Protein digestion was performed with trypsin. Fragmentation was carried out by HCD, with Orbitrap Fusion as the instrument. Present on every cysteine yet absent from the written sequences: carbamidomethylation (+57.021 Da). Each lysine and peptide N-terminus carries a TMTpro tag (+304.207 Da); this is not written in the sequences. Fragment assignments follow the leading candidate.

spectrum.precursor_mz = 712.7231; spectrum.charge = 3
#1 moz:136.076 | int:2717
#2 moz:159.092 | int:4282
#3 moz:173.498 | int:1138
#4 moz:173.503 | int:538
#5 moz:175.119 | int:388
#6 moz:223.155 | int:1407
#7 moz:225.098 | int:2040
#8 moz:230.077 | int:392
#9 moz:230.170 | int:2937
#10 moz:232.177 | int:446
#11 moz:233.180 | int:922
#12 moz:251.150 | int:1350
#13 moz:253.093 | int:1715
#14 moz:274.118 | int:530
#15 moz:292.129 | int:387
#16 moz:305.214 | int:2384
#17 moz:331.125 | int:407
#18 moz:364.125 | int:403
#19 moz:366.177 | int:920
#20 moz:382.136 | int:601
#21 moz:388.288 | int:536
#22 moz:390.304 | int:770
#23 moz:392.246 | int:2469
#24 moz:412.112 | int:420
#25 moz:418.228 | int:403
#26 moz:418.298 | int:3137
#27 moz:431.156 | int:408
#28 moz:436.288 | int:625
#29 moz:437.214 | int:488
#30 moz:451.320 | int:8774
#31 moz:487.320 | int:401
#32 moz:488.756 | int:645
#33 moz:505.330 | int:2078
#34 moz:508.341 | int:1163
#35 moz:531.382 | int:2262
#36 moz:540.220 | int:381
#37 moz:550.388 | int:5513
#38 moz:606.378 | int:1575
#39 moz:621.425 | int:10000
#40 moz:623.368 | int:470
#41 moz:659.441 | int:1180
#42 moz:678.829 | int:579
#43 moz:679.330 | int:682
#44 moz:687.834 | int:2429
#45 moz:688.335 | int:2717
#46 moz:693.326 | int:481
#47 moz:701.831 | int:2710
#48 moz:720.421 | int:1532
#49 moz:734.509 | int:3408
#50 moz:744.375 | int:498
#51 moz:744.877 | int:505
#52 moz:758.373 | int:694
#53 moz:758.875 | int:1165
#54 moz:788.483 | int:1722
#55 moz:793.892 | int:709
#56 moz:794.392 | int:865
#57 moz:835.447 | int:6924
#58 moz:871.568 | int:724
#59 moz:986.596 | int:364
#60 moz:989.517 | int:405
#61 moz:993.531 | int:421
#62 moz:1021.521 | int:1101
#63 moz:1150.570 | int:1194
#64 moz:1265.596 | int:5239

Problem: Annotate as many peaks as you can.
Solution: 451.320 is y1; 550.388 is y2; 621.425 is y3; 734.509 is y4; 871.568 is y5; 436.288 is y5²⁺; 986.596 is y6; 392.246 is b1; 505.330 is b2; 606.378 is b3; 720.421 is b4; 835.447 is b5; 1021.521 is b6; 1150.570 is b7; 1265.596 is b8; 701.831 is b9²⁺; 758.373 is b10²⁺; 793.892 is b11²⁺; 487.320 is b2-H2O; 993.531 is a6; 223.155 is int. HL-CO; 225.098 is int. DH-CO; 230.077 is int. ND; 251.150 is int. HL; 253.093 is int. DH; 331.125 is int. TND; 364.125 is int. EDH-H2O; 366.177 is int. DHL; 382.136 is int. EDH; 431.156 is int. DWE; 437.214 is int. DHLA; 159.092 is W immonium; 305.214 is whole tag; 758.875 is b10²⁺+i; 794.392 is b11²⁺+i

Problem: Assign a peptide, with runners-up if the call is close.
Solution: SLTNDWEDHLAVK (0.99)

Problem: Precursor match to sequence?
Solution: Compared with the calculated m/z (712.7242), the error amounts to -1.6 ppm.